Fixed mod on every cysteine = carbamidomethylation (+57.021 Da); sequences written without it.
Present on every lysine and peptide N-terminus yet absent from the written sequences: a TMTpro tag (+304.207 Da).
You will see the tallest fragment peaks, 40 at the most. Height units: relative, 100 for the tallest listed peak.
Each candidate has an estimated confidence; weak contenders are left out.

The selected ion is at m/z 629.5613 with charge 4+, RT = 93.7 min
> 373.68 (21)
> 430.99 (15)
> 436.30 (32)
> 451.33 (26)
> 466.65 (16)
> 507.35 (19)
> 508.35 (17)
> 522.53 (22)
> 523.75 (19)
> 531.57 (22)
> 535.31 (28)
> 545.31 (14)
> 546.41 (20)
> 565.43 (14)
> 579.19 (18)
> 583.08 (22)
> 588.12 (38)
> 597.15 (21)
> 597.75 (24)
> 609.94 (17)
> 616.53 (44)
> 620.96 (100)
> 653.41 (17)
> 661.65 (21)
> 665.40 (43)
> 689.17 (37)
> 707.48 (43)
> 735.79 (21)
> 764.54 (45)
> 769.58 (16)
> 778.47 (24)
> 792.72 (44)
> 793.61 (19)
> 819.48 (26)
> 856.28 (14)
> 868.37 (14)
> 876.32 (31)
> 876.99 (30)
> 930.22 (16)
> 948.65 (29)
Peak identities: {"436.30": "y3 +NFR", "535.31": "y4 +V", "778.47": "y6 +NE", "876.32": "y15²⁺", "948.65": "y17²⁺ +SG", "507.35": "b2 +AM", "707.48": "b4 +LS", "764.54": "b5 +G"}
Best match: AMLSGPGQFAENETNEVNFR - 90%
Mods: only the fixed ones
Calculated monoisotopic mass: 2514.2134 Da
Mass error: +1.1 ppm
Explained intensity: 24%
Organism: Mus musculus
Order not fixed by the main ion series: A1-M2, P6-T14, N15-E16, N18-R20

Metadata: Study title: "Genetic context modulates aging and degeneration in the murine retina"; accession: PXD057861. organism=Mus musculus. Conditions of this sample: material: retina; mixed conditions: nine mouse strains at 4, 12 and 18 months, both sexes, plus pooled carrier channel. The sample was digested using trypsin. Tandem mass spectra were obtained on Orbitrap Eclipse by means of CID fragmentation. MS2 resolution: low (0.5 m/z tolerance).